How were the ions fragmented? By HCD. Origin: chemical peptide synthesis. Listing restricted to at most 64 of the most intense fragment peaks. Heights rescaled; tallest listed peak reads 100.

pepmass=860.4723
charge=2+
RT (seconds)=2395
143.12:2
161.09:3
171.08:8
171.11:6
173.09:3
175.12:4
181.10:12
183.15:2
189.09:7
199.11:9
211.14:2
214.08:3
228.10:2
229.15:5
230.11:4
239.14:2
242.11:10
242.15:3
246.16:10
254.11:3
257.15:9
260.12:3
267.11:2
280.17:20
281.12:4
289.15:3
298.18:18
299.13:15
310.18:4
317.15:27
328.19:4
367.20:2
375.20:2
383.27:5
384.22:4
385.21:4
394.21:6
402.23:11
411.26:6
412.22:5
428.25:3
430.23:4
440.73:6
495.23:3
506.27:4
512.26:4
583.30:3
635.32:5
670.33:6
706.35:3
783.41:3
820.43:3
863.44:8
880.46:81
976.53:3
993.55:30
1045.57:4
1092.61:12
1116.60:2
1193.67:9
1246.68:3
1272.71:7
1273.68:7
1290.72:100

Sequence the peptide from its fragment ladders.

The precursor m/z of 860.4723 at charge 2+ translates to a neutral mass of 1718.930 Da.

y ladder from the C-terminus, baseline water + proton = 19.018:
y1 175.12: +156.10 = R
y2 246.16: +71.04 = A
y3 375.20: +129.04 = E
y4 512.26: +137.06 = H
y5 583.30: +71.04 = A
y6 670.33: +87.03 = S
y7 783.41: +113.08 = L/I
y8 880.46: +97.05 = P
y9 993.55: +113.09 = L/I
y10 1092.61: +99.06 = V
y11 1193.67: +101.06 = T
y12 1290.72: +97.05 = P
Step from the last y ion to MH+: 429.22 = a gap that this step does not resolve

b ions read from the N-terminal end; the starting point is a proton (1.007):
b2 189.09: +188.08 = tentatively S + T, order unknown
b3 260.12: +71.03 = A
b4 317.15: +57.03 = G
b5 430.23: +113.08 = L/I

Result: [188.08 Da]AGLPTVLPLSAHEAR, incomplete where a mass is shown. Leu and Ile weigh the same, so both are written L.

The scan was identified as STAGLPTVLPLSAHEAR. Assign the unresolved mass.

ST weighs 188.080, for the gap of 188.08.
Total: 1718.932 Da calculated, 1718.930 Da from the precursor.

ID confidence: 99%
Fragment annotation: 175.12 = y1 | 246.16 = y2 | 375.20 = y3 | 512.26 = y4 | 583.30 = y5 | 670.33 = y6 | 783.41 = y7 | 880.46 = y8 | 440.73 = y8++ | 993.55 = y9 | 1092.61 = y10 | 1193.67 = y11 | 1290.72 = y12 | 189.09 = b2 | 260.12 = b3 | 317.15 = b4 | 430.23 = b5 | 495.23 = y4-NH3 | 863.44 = y8-NH3 | 976.53 = y9-NH3 | 1272.71 = y12-H2O | 1273.68 = y12-NH3 | 171.08 = b2-H2O | 242.11 = b3-H2O | 299.13 = b4-H2O | 412.22 = b5-H2O | 161.09 = a2 | 289.15 = a4 | 402.23 = a5 | 143.12 = internal GL-CO | 171.11 = internal GL | 173.09 = internal TA | 181.10 = internal PT-H2O | 183.15 = internal LP-CO | 199.11 = internal PT | 211.14 = internal LP | 230.11 = internal TAG | 242.15 = internal AGL | 267.11 = internal HE | 280.17 = internal PTV-H2O | 298.18 = internal PTV | 411.26 = internal LPTV | 506.27 = internal PLSAH | 635.32 = internal PLSAHE